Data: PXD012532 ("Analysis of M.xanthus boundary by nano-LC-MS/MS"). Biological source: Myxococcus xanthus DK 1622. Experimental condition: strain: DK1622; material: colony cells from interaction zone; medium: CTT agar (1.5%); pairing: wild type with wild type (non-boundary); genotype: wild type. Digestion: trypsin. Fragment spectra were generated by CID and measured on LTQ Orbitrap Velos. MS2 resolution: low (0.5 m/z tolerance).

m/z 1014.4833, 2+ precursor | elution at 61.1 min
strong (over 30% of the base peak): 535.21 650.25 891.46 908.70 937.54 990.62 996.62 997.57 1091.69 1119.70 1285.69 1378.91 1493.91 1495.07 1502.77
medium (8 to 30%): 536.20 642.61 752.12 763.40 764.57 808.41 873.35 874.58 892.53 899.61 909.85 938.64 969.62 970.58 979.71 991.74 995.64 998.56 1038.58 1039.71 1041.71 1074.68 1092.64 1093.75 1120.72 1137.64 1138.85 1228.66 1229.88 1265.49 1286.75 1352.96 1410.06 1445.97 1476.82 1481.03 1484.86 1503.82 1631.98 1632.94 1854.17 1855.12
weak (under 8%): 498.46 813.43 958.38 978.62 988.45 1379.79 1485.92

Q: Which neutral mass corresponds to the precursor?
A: Taking the proton mass 1.00728 off the m/z and then multiplying by 2 gives 2026.952 Da.

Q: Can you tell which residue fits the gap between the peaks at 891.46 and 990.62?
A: The match is valine (V): gap 99.16, residue mass 99.07.

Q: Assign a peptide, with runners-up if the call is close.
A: LVALEGC[+57.0215]GHTVQLDC[+57.0215]AER
Confidence: very high

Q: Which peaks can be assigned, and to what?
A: 535.21 is y4 | 650.25 is y5 +D | 763.40 is y6 +L | 891.46 is y7 +Q | 990.62 is y8 +V | 1091.69 is y9 +T | 1228.66 is y10 +H | 1285.69 is y11 +G | 1502.77 is y13 +GC[+57.0215] | 752.12 is y13++ | 1631.98 is y14 +E | 908.70 is y16++ +AL | 958.38 is y17++ +V | 937.54 is b9 | 1038.58 is b10 +T | 1137.64 is b11 +V | 1265.49 is b12 +Q | 1378.91 is b13 +L | 1493.91 is b14 +D | 1854.17 is b17 +C[+57.0215]AE | 899.61 is y16-H2O++ | 1119.70 is b11-H2O | 1476.82 is b14-NH3 | 498.46 is a5 | 873.35 is y15++ or y7-H2O | 536.20 is y4 iso1 | 764.57 is y6 iso1 | 892.53 is y7 iso1 | 938.64 is b9 iso1 | 991.74 is y8 iso1 | 1039.71 is b10 iso1 | 1092.64 is y9 iso1 | 1120.72 is b11-H2O iso1 | 1286.75 is y11 iso1 | 1379.79 is b13 iso1 | 1495.07 is b14 iso1 | 1503.82 is y13 iso1 | 1632.94 is y14 iso1 | 1855.12 is b17 iso1

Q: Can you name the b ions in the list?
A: b9, b10, b11, b12, b13, b14 and b17.

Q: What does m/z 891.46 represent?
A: m/z 891.46, ion y7, the last 7 residues (QLDCAER), charge 1+.

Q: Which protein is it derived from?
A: Hydrolase, alpha/beta fold family (MXAN_0220, Q1DFS1), residues 313 to 330.

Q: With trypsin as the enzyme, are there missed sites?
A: No.